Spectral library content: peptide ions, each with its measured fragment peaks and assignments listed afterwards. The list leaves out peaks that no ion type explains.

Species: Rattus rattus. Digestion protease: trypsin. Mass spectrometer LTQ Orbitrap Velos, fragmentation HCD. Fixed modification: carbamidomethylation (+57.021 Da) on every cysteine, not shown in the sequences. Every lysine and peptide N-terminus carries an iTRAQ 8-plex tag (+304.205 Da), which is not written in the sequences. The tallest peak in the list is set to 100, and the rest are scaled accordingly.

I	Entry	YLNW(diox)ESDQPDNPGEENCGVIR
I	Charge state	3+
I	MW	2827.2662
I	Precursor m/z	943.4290
#Product m/z	RA	ion
101.071	13	Q immonium
175.119	75	y1
284.124	17	int(PGE)
288.203	34	y2
327.130	53	int(PDN)
413.164	13	int(PGEE)
440.277	21	a1
444.292	19	y4
468.272	100	b1
565.766	28	y10²⁺
566.268	34	y10²⁺ iso1
581.356	48	b2
604.326	16	y5
695.400	37	b3
718.364	30	y6
847.410	33	y7
913.467	25	b4
976.454	29	y8
1033.472	33	y9
1042.516	25	b5
1043.533	27	b5 iso1
1112.520	13	b6-NH3
1130.523	85	y10
1131.529	92	y10 iso1
1244.569	26	b7
1245.574	29	b7 iso1
1372.632	20	b8
How sure: highly likely, 90%